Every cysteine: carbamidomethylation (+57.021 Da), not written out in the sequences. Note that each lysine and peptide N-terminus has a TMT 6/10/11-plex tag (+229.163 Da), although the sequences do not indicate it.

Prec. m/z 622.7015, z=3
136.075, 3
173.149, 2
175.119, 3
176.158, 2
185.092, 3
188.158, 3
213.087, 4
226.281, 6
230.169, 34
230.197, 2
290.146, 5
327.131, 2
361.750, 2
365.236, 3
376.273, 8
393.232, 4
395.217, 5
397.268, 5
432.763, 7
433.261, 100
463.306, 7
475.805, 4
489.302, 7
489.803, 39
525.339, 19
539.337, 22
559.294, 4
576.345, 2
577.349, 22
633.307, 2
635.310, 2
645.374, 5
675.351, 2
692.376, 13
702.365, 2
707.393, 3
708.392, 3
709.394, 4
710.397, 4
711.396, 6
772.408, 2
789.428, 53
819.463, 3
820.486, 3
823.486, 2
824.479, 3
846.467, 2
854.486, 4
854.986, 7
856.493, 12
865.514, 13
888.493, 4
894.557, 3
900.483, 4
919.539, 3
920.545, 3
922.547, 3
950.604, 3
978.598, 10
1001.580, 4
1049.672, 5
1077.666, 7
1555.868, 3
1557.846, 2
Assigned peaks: y(1) +K = 376.27; y(2) +S = 463.31; y(3) +N = 577.35; y(4) +D = 692.38; y(5) +P = 789.43; y(5)^2 = 395.22; y(6) +V = 888.49; y(7) +L = 1001.58; b(1) +Y = 393.23; b(3) +KD = 865.51; b(3)^2 = 433.26; b(4) +L = 978.60; b(4)^2 = 489.80; b(5) +V = 1077.67; b(5)^2 = 539.34; b(7)^2 +PD = 645.37; y(4)-NH3 = 675.35; y(5)-NH3 = 772.41; a(1) = 365.24; a(4) = 950.60; a(5) = 1049.67; internal PD-CO = 185.09; internal PD = 213.09; internal PDN = 327.13; imm Y = 136.08; intact tag = 230.17
Ranking:
1. YKDLVPDNSK	very strong
Elemental formula: C76[13C]12H143N16[15N]3O24
Bond coverage: 8 of 9
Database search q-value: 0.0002
Organism: Homo sapiens
Neutral mass: 1865.083 Da
Stretches of unproven order: K2-D3

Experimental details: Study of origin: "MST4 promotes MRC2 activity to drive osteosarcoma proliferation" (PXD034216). The sample under study is from Homo sapiens. Sample details: strain: SaOS-2; material: osteosarcoma cells; tmt mix: MST4 overexpression and empty vector control, three replicates each. Proteolytic enzyme: trypsin. Instrument: Orbitrap Fusion (fragmentation by HCD).